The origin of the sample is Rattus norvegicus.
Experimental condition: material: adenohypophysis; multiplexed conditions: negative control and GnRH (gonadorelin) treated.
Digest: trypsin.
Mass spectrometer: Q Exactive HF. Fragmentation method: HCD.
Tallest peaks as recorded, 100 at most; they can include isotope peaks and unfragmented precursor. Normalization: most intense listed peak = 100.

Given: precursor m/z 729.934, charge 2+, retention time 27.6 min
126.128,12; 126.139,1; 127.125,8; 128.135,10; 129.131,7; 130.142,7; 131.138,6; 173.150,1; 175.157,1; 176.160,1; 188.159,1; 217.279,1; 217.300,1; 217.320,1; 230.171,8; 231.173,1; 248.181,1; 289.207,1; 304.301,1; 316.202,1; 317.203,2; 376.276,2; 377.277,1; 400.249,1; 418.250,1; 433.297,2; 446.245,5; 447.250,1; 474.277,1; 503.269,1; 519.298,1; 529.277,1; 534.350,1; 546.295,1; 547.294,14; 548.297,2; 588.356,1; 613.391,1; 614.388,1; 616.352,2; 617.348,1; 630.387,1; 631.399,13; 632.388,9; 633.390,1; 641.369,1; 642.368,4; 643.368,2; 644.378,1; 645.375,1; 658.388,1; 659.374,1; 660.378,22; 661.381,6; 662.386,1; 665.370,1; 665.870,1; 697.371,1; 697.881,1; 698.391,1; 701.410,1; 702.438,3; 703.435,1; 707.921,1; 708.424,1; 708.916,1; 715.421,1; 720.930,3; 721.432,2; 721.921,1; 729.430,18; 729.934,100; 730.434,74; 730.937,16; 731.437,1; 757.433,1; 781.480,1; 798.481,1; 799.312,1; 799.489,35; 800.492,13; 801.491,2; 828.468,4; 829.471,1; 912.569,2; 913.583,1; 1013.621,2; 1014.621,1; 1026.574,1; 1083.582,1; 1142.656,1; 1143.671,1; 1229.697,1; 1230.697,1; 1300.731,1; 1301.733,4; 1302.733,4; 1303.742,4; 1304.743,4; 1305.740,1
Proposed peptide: [TMT6plex]-SETIPAPTGK[TMT6plex], probability 0.99
Chemical formula: C59[13C]8H113N13[15N]2O20
Calculated monoisotopic mass: 1457.8495 Da
Share of listed intensity explained: 84%
Bond coverage: 9 of 9
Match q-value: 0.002
Protein match: Somatotropin (Gh1, P01244)
Precursor neutral mass: 1457.853 Da
Specificity: one end was not made by the enzyme
Order taken from the database: none
Labelled peaks: {"729.934": "p(2+)", "730.434": "p(2+) iso1", "799.489": "y6", "660.378": "b4", "730.937": "p(2+) iso2", "547.294": "b3", "631.399": "y4", "800.492": "y6 iso1", "126.128": "reporter ion", "128.135": "reporter ion", "127.125": "reporter ion", "230.171": "cleaved tag", "129.131": "reporter ion", "130.142": "reporter ion", "131.138": "reporter ion", "661.381": "b4 iso1", "446.245": "b2", "828.468": "b6", "642.368": "b4-18", "702.438": "y5", "720.930": "p-18(2+)", "548.297": "b3 iso1", "317.203": "b1", "376.276": "y1", "912.569": "y7", "721.432": "p-18(2+) iso1", "433.297": "y2", "1013.621": "y8", "643.368": "b4-18 iso1", "801.491": "y6 iso2", "731.437": "p(2+) iso3", "829.471": "b6 iso1", "519.298": "a3", "757.433": "b5", "418.250": "a2", "231.173": "cleaved tag iso1", "1014.621": "y8 iso1", "1142.656": "y9", "1026.574": "b8", "662.386": "b4 iso2", "534.350": "y3", "781.480": "y6-18", "377.277": "y1 iso1", "447.250": "b2 iso1", "1083.582": "b9", "289.207": "a1", "400.249": "y6(2+)", "613.391": "y4-18"}